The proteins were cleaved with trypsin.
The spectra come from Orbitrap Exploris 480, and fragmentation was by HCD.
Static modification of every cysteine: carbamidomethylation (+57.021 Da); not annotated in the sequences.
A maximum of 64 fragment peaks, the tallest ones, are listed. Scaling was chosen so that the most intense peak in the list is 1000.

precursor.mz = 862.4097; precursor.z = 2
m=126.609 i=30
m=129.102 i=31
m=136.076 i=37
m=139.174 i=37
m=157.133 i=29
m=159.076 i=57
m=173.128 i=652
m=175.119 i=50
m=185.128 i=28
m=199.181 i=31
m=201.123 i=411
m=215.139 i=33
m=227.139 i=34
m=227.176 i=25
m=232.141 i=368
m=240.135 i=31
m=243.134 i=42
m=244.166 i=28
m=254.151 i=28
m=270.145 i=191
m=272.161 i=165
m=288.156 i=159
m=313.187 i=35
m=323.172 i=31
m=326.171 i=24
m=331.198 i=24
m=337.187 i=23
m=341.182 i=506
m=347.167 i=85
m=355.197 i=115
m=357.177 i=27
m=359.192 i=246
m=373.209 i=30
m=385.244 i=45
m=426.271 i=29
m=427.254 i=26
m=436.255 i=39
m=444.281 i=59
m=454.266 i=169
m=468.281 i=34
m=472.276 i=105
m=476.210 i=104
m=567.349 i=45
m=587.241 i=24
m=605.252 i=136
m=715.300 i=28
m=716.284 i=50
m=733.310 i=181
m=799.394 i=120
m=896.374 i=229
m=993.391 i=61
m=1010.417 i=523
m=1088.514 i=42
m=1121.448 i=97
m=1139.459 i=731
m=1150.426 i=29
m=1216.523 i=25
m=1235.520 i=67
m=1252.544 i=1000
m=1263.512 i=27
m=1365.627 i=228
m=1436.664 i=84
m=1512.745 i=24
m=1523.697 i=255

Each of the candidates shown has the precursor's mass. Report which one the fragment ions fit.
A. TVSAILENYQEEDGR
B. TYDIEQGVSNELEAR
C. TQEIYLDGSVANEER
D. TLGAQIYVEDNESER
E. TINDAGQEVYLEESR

Chosen: A (TVSAILENYQEEDGR). Ion types: b and y; matched: 17 for A, 1 for B, 1 for C, 3 for D and 2 for E.

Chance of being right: 0.99
Annotation:
- imm. Y, 136.076
- AI-CO internal, 157.133
- SA internal, 159.076
- a2, 173.128
- y1, 175.119
- AI internal, 185.128
- IL-CO internal, 199.181
- b2, 201.123
- LE-CO internal, 215.139
- IL internal, 227.176
- y2, 232.141
- LE internal, 243.134
- SAI-H2O internal, 254.151
- b3-H2O, 270.145
- SAI internal, 272.161
- b3, 288.156
- a4, 331.198
- b4-H2O, 341.182
- y3, 347.167
- LEN internal, 357.177
- b4, 359.192
- SAIL internal, 385.244
- AILE internal, 427.254
- a5, 444.281
- b5-H2O, 454.266
- b5, 472.276
- y4, 476.210
- b6-H2O, 567.349
- y5-H2O, 587.241
- y5, 605.252
- y6-H2O, 715.300
- y6-NH3, 716.284
- y6, 733.310
- y7, 896.374
- y8-NH3, 993.391
- y8, 1010.417
- y9-H2O, 1121.448
- y9, 1139.459
- y10-NH3, 1235.520
- y10, 1252.544
- y11, 1365.627
- y12, 1436.664
- y13, 1523.697